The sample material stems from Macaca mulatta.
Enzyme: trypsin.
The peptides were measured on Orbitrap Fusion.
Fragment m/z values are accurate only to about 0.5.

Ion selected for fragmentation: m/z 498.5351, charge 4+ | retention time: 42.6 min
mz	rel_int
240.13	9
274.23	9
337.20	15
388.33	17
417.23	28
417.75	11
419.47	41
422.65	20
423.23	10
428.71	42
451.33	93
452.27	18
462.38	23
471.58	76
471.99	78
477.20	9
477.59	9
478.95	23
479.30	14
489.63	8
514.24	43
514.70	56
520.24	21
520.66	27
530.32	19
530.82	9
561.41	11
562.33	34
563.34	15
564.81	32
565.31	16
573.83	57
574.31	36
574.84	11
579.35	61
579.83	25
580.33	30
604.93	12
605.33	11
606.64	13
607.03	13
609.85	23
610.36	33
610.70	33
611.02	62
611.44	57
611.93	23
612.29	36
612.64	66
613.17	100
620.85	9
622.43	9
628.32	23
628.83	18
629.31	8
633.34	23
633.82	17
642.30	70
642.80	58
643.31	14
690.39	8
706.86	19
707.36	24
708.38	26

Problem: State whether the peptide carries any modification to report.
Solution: Yes, it has a TMTpro tag on the N-terminus and a TMTpro tag on K11.

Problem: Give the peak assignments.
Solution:
- 428.71: b8+++
- 451.33: y1
- 452.27: y1 isotope
- 530.32: b6++
- 562.33: a2
- 573.83: b7++
- 579.35: y2
- 579.83: y7++
- 642.30: b8++
- 690.39: a3 or y3-H2O
- 706.86: b9++
- 708.38: y3

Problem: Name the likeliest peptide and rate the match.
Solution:
1. [TMTpro]-REQDLLSHEQK[TMTpro], 0.98

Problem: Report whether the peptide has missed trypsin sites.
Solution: 1 (after R1).

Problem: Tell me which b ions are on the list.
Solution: b6, b7, b8 and b9.